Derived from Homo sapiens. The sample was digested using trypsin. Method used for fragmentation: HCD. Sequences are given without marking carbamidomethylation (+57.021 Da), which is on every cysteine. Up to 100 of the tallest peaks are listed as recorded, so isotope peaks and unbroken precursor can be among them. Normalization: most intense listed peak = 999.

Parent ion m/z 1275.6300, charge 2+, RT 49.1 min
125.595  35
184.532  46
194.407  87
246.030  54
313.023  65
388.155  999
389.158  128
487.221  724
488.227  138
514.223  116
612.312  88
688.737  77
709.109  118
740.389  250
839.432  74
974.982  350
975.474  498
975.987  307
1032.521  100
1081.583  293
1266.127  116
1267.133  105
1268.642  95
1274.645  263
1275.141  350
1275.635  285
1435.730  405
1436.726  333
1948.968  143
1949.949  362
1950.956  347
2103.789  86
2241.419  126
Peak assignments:
612.312 → y(5)
740.389 → y(6)
839.432 → y(7)
1081.583 → y(9)
1435.730 → y(13)
1949.949 → y(18)
975.474 → y(18)^2
1275.635 → p^2
1436.726 → y(13) M+1
1950.956 → y(18) M+1
Possible sequences:
  ASVMVLPN(+0.98)SNTPAADLEVQQATHR 50%
  ASVMVLPNSN(+0.98)TPAADLEVQQATHR 35%
Too few site-determining ions to place the modification firmly.
Protein: Ataxin-1 (ATXN1, P54253)
Residues: 380-403